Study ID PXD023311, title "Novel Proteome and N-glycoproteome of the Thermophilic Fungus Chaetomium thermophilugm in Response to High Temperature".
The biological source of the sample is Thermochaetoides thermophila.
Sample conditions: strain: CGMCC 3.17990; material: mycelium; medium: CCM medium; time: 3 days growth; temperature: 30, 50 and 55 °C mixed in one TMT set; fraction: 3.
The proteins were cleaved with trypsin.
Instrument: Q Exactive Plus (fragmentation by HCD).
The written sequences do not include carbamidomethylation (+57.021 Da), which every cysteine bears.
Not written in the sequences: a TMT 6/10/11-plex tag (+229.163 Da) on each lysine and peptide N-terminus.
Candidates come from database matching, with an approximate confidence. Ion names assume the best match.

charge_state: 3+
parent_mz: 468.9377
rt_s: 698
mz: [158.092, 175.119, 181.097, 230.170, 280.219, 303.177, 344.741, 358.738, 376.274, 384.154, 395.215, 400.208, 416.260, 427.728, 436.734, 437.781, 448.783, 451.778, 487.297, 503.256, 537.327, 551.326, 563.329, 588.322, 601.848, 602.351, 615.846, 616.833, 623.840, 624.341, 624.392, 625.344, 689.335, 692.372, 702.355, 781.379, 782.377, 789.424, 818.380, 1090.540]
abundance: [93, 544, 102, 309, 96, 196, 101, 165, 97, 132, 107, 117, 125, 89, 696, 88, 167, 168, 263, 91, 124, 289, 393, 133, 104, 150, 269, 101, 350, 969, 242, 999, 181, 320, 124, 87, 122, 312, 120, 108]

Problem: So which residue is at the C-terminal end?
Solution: Arginine (R)

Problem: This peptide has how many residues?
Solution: A total of 7 residues.

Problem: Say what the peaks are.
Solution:
175.119	y1+ +R
503.256	y4+ +AQE
689.335	y5+ +W
818.380	y6+ +E
358.738	b2++ +KE
451.778	b3++ +W
487.297	b4++ +A
551.326	b5++ +Q
615.846	b6++ +E
158.092	y1-NH3+
230.170	whole tag

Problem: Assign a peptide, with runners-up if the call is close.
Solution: KEWAQER [almost certain, 99%]

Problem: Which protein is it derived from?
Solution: Long-chain-alcohol oxidase (CTHT_0018560, G0S2U9, Chaetomium thermophilum), residues 331 to 337.